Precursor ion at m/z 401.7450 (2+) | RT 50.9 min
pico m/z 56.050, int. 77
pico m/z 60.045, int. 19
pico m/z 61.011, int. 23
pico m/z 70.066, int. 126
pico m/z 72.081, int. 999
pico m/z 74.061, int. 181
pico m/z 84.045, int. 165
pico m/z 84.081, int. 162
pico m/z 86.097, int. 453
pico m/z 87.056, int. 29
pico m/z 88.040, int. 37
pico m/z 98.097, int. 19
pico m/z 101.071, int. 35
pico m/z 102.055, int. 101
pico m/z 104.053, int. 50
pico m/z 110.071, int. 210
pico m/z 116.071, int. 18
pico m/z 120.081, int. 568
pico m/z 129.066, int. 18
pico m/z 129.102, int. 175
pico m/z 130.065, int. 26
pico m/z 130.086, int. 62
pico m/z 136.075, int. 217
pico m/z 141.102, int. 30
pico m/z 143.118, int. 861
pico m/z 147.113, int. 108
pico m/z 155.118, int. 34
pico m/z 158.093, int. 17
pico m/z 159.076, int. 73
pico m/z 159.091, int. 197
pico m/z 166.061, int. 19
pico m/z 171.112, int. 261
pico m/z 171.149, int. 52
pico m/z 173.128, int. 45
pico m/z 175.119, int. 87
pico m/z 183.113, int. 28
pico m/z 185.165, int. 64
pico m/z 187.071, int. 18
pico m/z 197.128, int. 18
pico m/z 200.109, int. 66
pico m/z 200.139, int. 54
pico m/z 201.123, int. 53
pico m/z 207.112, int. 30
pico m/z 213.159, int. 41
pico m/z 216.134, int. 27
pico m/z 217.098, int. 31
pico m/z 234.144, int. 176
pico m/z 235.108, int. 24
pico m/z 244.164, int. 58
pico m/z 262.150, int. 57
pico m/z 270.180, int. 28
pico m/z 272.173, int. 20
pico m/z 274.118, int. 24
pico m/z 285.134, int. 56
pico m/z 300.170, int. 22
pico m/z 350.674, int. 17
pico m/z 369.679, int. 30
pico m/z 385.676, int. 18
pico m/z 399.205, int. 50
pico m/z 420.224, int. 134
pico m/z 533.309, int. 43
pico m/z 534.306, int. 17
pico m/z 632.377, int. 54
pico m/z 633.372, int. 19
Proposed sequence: AVVLWSK
Assignment confidence: 98%
Modifications: none
Elemental formula: C39H63N9O9
Mass error: +0.7 ppm
Share of listed intensity explained: 58%
Bonds covered: 5 of 6
Neutral mass: 801.475 Da
Residues the ladder does not order: A1-V2
Peaks accounted for:
pico m/z 56.050, int. 77 <unassigned>
pico m/z 60.045, int. 19 <immonium S>
pico m/z 61.011, int. 23 <unassigned>
pico m/z 70.066, int. 126 <unassigned>
pico m/z 72.081, int. 999 <immonium V>
pico m/z 74.061, int. 181 <unassigned>
pico m/z 84.045, int. 165 <unassigned>
pico m/z 84.081, int. 162 <immonium K-NH3>
pico m/z 86.097, int. 453 <immonium L/I>
pico m/z 87.056, int. 29 <unassigned>
pico m/z 88.040, int. 37 <unassigned>
pico m/z 98.097, int. 19 <unassigned>
pico m/z 101.071, int. 35 <unassigned>
pico m/z 102.055, int. 101 <unassigned>
pico m/z 104.053, int. 50 <unassigned>
pico m/z 110.071, int. 210 <unassigned>
pico m/z 116.071, int. 18 <unassigned>
pico m/z 120.081, int. 568 <unassigned>
pico m/z 129.066, int. 18 <unassigned>
pico m/z 129.102, int. 175 <y1-H2O>
pico m/z 130.065, int. 26 <unassigned>
pico m/z 130.086, int. 62 <y1-NH3>
pico m/z 136.075, int. 217 <unassigned>
pico m/z 141.102, int. 30 <unassigned>
pico m/z 143.118, int. 861 <a2>
pico m/z 147.113, int. 108 <y1>
pico m/z 155.118, int. 34 <unassigned>
pico m/z 158.093, int. 17 <unassigned>
pico m/z 159.076, int. 73 <unassigned>
pico m/z 159.091, int. 197 <immonium W>
pico m/z 166.061, int. 19 <unassigned>
pico m/z 171.112, int. 261 <b2>
pico m/z 171.149, int. 52 <unassigned>
pico m/z 173.128, int. 45 <unassigned>
pico m/z 175.119, int. 87 <unassigned>
pico m/z 183.113, int. 28 <unassigned>
pico m/z 185.165, int. 64 <internal-VL-CO>
pico m/z 187.071, int. 18 <unassigned>
pico m/z 197.128, int. 18 <unassigned>
pico m/z 200.109, int. 66 <unassigned>
pico m/z 200.139, int. 54 <unassigned>
pico m/z 201.123, int. 53 <unassigned>
pico m/z 207.112, int. 30 <unassigned>
pico m/z 213.159, int. 41 <internal-VL>
pico m/z 216.134, int. 27 <y2-H2O>
pico m/z 217.098, int. 31 <unassigned>
pico m/z 234.144, int. 176 <y2>
pico m/z 235.108, int. 24 <unassigned>
pico m/z 244.164, int. 58 <unassigned>
pico m/z 262.150, int. 57 <unassigned>
pico m/z 270.180, int. 28 <b3>
pico m/z 272.173, int. 20 <internal-LW-CO>
pico m/z 274.118, int. 24 <internal-WS>
pico m/z 285.134, int. 56 <unassigned>
pico m/z 300.170, int. 22 <internal-LW>
pico m/z 350.674, int. 17 <unassigned>
pico m/z 369.679, int. 30 <unassigned>
pico m/z 385.676, int. 18 <unassigned>
pico m/z 399.205, int. 50 <unassigned>
pico m/z 420.224, int. 134 <y3>
pico m/z 533.309, int. 43 <y4>
pico m/z 534.306, int. 17 <unassigned>
pico m/z 632.377, int. 54 <y5>
pico m/z 633.372, int. 19 <unassigned>

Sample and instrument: Origin (species): Homo sapiens. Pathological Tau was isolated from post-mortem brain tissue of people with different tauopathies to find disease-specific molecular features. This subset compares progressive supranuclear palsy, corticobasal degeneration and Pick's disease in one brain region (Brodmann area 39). Recorded for this sample: material: brain tissue, Brodmann area 39; extract: sarkosyl-insoluble fraction; clinical group: progressive supranuclear palsy. The digesting enzyme was trypsin. MS2 spectra: HCD, acquired on Q Exactive HF.